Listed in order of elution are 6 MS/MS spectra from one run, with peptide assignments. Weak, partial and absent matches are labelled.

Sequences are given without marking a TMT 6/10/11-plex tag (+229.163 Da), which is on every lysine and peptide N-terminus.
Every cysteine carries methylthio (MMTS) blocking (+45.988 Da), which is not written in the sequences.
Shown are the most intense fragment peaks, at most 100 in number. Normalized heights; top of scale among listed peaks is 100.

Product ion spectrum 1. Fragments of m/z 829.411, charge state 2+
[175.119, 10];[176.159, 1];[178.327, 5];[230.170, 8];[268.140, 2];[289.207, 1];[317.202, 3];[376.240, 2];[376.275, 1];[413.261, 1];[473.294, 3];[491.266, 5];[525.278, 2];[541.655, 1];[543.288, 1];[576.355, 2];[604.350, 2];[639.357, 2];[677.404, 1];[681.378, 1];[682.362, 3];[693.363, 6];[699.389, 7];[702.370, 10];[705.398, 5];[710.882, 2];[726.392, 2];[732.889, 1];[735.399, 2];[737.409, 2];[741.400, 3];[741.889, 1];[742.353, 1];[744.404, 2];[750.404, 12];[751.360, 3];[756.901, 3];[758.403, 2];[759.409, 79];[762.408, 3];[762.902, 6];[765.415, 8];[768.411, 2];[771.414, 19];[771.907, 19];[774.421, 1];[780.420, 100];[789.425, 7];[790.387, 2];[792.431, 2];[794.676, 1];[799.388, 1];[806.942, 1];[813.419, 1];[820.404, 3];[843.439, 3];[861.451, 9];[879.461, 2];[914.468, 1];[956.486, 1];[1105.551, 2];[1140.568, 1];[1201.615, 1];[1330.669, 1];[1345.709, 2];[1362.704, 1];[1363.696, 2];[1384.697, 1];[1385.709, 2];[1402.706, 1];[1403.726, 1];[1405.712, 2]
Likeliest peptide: SSSLTSS[Phospho]PEAARR (almost certain)
Neutral mass: 1656.807 Da
Order taken from the database: P8-E9, A10-R12
What each peak is: y1 175.119; cleaved tag 230.170; a1 289.207; b1 317.202; a2 376.240; y4 473.294; b3 491.266; internal PEAAR 525.278; a4 576.355; b4 604.350; a5 677.404; y6-18 681.378; y6-17 682.362; b12-98^2 693.363; y6 699.389; b5 705.398; b12^2 742.353; y7-98 768.411; b6-18 774.421; p-98^2 780.420; b6 792.431; p-18^2 820.404; b7-98 861.451; y9-98 956.486; b12-98 1385.709

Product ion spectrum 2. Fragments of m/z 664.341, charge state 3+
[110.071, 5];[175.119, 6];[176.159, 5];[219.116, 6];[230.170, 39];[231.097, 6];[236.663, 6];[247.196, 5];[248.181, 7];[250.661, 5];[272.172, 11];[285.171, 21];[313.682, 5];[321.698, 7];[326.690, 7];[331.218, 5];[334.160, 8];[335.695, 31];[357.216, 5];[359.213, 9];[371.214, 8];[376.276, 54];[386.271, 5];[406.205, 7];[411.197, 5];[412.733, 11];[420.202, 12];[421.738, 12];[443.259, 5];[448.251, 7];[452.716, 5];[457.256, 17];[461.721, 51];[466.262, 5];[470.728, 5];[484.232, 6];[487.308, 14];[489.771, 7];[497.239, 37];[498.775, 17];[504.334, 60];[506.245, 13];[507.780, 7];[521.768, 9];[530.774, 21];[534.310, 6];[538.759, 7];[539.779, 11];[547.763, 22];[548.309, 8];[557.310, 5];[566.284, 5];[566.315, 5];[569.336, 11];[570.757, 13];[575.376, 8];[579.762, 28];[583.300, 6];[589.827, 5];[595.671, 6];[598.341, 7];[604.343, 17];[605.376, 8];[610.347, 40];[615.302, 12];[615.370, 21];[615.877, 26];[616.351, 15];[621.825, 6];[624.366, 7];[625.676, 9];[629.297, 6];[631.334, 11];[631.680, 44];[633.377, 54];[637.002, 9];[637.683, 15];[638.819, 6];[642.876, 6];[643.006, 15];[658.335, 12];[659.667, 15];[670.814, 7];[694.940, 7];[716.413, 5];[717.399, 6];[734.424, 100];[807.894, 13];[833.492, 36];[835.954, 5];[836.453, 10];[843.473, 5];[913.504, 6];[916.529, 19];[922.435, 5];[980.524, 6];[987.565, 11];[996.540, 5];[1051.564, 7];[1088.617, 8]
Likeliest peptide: RNS[Phospho]TATAM[Oxidation]VTEQK (almost certain)
Protein match: Granule associated Rac and RHOG effector 1 (Garre1, Q8C5X1)
Taxon: Mus musculus
Neutral mass: 1990.001 Da
Order taken from the database: T4-A5
What each peak is: cleaved tag 230.170; internal TE 231.097; b2^2 250.661; b3-98^2 285.171; b3^2 334.160; b4-98^2 335.695; b5-98^2 371.214; y1 376.276; b1 386.271; b5-18^2 411.197; b5^2 420.202; b6-98^2 421.738; b7-98^2 457.256; b6-18^2 461.721; b6^2 470.728; y2-17 487.308; b7-18^2 497.239; y2 504.334; b7^2 506.245; b8-98^2 530.774; b3-98 569.336; b8-18^2 570.757; b8^2 579.762; y3-18 615.370; y3-17 616.351; b9^2 629.297; p-98^3 631.680; y3 633.377; p-64^3 643.006; p-18^3 658.335; b10-18^2 670.814; y4-18 716.413; y4-17 717.399; y4 734.424; y5 833.492; b7-98 913.504; y6-64 916.529; b6-18 922.435; y6 980.524; y7-64 987.565; y7 1051.564; y8-64 1088.617

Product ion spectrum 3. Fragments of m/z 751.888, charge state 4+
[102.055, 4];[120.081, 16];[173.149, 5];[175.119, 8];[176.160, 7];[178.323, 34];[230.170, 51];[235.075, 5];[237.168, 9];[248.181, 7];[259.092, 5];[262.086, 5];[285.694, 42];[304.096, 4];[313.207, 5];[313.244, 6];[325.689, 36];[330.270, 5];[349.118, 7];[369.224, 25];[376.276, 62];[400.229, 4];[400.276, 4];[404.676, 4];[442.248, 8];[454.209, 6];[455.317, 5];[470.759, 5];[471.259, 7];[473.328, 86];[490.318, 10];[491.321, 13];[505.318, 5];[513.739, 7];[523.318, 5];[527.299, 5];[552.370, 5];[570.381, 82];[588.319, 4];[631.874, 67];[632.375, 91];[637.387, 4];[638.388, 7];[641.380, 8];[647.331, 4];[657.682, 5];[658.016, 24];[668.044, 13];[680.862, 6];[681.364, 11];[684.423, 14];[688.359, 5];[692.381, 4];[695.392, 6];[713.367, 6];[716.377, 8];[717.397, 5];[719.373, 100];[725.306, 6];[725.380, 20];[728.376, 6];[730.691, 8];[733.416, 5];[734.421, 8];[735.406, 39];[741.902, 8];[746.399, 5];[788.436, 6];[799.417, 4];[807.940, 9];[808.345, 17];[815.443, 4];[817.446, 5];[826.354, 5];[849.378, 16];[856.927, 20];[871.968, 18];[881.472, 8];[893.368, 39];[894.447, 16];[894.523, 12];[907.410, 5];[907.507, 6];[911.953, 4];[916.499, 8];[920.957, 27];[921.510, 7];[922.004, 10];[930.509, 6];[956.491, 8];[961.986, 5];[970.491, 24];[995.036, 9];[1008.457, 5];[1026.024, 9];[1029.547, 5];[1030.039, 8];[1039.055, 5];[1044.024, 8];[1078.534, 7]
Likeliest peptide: T[Phospho]EGGATVTVKDDQVFSM[Oxidation]NPPK (almost certain)
Protein match: Myosin-4 (Myh4, Q5SX39)
Taxon: Mus musculus
Neutral mass: 3003.523 Da
Order taken from the database: T1-A5, V7-K10, S16-M17
What each peak is: immonium E 102.055; immonium F 120.081; cleaved tag 230.170; y2^2 237.168; y3^2 285.694; internal SM[Oxidation]N 349.118; y1 376.276; b2-98 442.248; y2-18 455.317; y2 473.328; y3-18 552.370; y3 570.381; internal KDD 588.319; y4 684.423; internal KDDQ 716.377; b5 725.306; b6-98 728.376; b10^2 741.902; b11^2 799.417; b12-98^2 807.940; b6-18 808.345; b6 826.354; b12^2 856.927; b13-98^2 871.968; b7-18 907.410; b13-18^2 911.953; b13^2 920.957; b14-98^2 921.510; b14-98^2 13C 922.004; b14-17^2 961.986; b14^2 970.491; b15-98^2 995.036; b8-18 1008.457; b15^2 1044.024; b16-18^2 1078.534

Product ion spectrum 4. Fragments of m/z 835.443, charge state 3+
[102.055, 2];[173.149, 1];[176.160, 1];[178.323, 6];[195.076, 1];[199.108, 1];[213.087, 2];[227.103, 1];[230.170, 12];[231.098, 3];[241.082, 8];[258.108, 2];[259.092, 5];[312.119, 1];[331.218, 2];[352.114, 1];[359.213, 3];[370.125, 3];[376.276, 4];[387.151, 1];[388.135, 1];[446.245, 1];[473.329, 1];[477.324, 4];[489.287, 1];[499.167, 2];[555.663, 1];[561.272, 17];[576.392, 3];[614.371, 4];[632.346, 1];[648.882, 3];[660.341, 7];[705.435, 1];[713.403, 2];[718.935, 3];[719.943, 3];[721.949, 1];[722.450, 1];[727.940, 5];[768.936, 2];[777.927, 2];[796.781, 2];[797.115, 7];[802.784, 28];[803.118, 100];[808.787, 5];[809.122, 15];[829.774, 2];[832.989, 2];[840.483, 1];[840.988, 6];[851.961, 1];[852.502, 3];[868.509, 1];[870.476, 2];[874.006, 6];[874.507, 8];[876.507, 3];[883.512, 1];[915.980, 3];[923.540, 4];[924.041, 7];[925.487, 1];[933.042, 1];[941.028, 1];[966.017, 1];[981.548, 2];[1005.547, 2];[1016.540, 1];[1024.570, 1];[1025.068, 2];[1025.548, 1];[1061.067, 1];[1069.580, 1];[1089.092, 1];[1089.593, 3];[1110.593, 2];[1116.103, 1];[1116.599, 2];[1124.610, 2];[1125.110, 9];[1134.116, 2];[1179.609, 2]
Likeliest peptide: ESDVPLKS[Phospho]EEFEVTK (almost certain)
Protein match: Myeloid-derived growth factor (Mydgf, Q9CPT4)
Taxon: Mus musculus
Neutral mass: 2503.307 Da
Order taken from the database: P5-L6
What each peak is: immonium E 102.055; cleaved tag 230.170; a1 331.218; b1 359.213; y1 376.276; b2 446.245; y2 477.324; b3 561.272; y3 576.392; b7^2 614.371; a4 632.346; b8-98^2 648.882; b4 660.341; y4 705.435; b9-98^2 713.403; y9-98^2 768.936; b10-98^2 777.927; p-98^3 802.784; p-17^3 829.774; y5 852.502; b6 870.476; y11-98^2 874.006; y11-98^2 13C 874.507; b12-98^2 915.980; y12-98^2 923.540; y12-98^2 13C 924.041; y6 981.548; y14-98^2 1024.570; y14-98^2 13C 1025.068; y7 1110.593; y8-98 1179.609

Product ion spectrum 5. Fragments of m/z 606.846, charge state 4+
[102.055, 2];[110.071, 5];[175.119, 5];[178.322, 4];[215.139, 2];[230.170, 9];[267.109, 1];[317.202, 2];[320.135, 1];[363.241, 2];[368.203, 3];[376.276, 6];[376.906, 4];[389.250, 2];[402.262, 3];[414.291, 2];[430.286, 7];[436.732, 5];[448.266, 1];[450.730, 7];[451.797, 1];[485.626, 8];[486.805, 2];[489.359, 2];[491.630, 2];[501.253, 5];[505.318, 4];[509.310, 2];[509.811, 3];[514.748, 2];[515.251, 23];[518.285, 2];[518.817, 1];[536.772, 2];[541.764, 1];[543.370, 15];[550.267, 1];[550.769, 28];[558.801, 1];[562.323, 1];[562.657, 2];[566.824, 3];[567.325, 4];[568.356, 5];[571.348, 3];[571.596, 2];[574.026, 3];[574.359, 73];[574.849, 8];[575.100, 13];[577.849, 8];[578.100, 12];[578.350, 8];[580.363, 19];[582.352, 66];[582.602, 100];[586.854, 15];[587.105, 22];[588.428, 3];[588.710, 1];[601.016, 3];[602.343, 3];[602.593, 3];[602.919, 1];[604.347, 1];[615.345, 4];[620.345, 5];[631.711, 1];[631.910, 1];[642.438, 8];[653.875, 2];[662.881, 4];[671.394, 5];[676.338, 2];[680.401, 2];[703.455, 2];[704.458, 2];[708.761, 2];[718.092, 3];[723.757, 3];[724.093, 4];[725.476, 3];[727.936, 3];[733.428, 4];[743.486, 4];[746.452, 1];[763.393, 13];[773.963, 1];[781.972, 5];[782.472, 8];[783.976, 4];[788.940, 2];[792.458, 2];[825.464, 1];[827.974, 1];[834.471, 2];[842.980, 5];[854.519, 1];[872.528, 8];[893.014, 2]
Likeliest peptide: SLLVTELGS[Phospho]SRKPETLR (about even); SLLVTELGSS[Phospho]RKPETLR (about even)
Localization is not certain.
Protein match: Inositol monophosphatase 1 (Impa1, O55023)
Taxon: Mus musculus
Neutral mass: 2423.355 Da
What each peak is (best match): immonium E 102.055; y1 175.119; cleaved tag 230.170; b1 317.202; y7^3 376.906; y3 389.250; b2 430.286; y6^2 486.805; b3 543.370; p-98^4 582.352; p-98^4 13C 582.602; p-18^4 602.343; p-17^4 602.593; y5 615.345; b4 642.438; y10-98^2 671.394; b5-18 725.476; y11-98^2 727.936; b5 743.486; y12-98^2 792.458; y13-98^2 842.980; b6-18 854.519; b6 872.528

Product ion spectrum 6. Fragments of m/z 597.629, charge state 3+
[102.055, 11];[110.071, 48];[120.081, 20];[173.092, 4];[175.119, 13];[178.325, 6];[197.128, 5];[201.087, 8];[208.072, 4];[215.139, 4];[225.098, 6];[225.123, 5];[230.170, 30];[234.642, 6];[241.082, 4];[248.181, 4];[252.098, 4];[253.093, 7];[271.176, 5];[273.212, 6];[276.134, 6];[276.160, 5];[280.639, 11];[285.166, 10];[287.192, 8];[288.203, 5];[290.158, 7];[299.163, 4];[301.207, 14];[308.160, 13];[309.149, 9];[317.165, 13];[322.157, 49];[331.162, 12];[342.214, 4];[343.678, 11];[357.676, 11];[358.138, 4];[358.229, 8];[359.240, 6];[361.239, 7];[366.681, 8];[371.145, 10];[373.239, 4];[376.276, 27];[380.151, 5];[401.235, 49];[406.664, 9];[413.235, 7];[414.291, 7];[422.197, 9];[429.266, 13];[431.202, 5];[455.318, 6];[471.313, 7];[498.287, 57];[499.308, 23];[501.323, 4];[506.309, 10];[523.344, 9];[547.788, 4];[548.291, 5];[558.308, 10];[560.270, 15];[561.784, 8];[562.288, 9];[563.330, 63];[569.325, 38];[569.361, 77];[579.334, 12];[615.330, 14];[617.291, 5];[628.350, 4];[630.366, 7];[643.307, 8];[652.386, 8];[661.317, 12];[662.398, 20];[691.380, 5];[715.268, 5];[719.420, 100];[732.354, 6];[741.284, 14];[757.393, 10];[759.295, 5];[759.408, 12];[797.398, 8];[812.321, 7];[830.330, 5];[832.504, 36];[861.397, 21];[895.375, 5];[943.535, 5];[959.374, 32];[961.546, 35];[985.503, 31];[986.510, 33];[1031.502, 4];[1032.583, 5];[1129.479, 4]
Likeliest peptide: GGS[Phospho]M[Oxidation]TAELGVGFALR (almost certain)
Protein match: Pyridoxal phosphate homeostasis protein (Plpbp, Q9Z2Y8)
Taxon: Mus musculus
Neutral mass: 1789.865 Da
Order taken from the database: G2-T5
What each peak is: immonium E 102.055; immonium F 120.081; y1 175.119; cleaved tag 230.170; y2-17 271.176; internal GFA 276.134; b1 287.192; y2 288.203; y3-17 342.214; y3 359.240; b3-98 413.235; y4 506.309; y11-18^2 558.308; b4-98 560.270; y5 563.330; b5-98 661.317; y6 662.398; y7 719.420; b6-98 732.354; b5-18 741.284; b5 759.295; b6-18 812.321; b6 830.330; y8 832.504; b7-98 861.397; b7-64 895.375; y9-18 943.535; b7 959.374; y9 961.546; b9-98 1031.502; y10 1032.583; b9 1129.479

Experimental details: The sample derives from Mus musculus. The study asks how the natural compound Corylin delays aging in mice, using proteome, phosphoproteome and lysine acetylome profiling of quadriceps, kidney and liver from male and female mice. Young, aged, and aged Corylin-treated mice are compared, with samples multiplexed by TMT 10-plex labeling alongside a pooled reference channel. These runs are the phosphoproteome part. Conditions of this sample: strain: C57BL/6J; material: quadriceps muscle; extract: TiO2 phosphopeptide enrichment (acetyl-lysine flow-through); sex: male; mixed groups: young, aged, aged + Corylin, pooled reference. Peptides were produced with trypsin as the protease. Instrument: Orbitrap Fusion Lumos.